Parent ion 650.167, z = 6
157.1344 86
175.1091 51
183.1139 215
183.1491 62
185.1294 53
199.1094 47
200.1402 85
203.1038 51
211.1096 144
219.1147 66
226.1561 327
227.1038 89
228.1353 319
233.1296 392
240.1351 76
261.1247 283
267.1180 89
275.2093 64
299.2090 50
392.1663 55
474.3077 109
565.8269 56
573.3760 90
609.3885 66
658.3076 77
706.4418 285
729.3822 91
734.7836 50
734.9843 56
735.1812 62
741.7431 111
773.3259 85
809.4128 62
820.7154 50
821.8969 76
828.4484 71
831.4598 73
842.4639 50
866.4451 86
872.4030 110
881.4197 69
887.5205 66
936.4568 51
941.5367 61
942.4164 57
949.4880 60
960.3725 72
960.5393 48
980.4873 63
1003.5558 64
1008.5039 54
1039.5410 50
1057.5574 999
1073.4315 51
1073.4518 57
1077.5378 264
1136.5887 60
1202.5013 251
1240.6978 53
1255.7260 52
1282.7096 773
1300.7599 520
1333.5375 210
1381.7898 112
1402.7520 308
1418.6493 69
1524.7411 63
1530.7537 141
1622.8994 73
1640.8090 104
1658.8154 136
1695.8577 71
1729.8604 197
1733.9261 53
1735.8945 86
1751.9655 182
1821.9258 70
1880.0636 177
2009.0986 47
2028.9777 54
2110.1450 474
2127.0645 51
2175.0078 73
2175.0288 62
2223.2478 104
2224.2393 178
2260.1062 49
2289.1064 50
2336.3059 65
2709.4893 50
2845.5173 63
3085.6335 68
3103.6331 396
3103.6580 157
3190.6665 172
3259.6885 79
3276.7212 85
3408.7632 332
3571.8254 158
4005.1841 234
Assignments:
y(9): 1057.56
y(11): 1282.71
y(18): 2110.15
y(26): 3103.63
int PY-CO: 233.13
y(29): 3408.76
int PK: 226.16
b(2): 228.14
int PY: 261.12
y(15): 1751.97
y(19) isotope: 2224.24
y(16): 1880.06
y(27): 3190.67
y(30): 3571.83
b(2)-NH3: 211.11
y(12): 1381.79
y(19)(3+): 741.74
b(8)-H2O: 872.40
y(4): 474.31
y(19): 2223.25
y(5): 573.38
int PE: 227.10
a(2): 200.14
y(28)-H2O: 3259.69
y(7): 831.46
y(14): 1622.90
y(29)-H2O(2+): 1695.86
y(26)-H2O: 3085.63
y(20): 2336.31
y(2): 275.21
b(26)-NH3(2+): 1524.74
int PYM: 392.17
y(23): 2709.49
y(9)-H2O: 1039.54
int PE-CO: 199.11
y(17): 2009.10
Candidate: INPYMSSPC[+57.0215]HIEMILTEKEQIVPKPEEEVAQKK (very high)
Modified residues: carbamidomethylation on C9; Molecular formula: C171H279N43O54S3; Explained intensity: 53%; Cleavages seen: 20 of 32; Protein match: Large ribosomal subunit protein uL22 (RPL17, P18621); Location: 136-168; Species: Homo sapiens; Residues the ladder does not order: I1-N2, M5-S6, P8-H10, I11-M13, Q20-I21, P23-K24, P25-E26, A30-Q31

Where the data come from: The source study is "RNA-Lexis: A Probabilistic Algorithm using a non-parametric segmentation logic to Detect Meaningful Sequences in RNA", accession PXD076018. Sample from Homo sapiens. Digested with trypsin. Source instrument: Orbitrap Exploris 480. Fragment m/z values are singly charged equivalents where a charge could be assigned, and as recorded otherwise.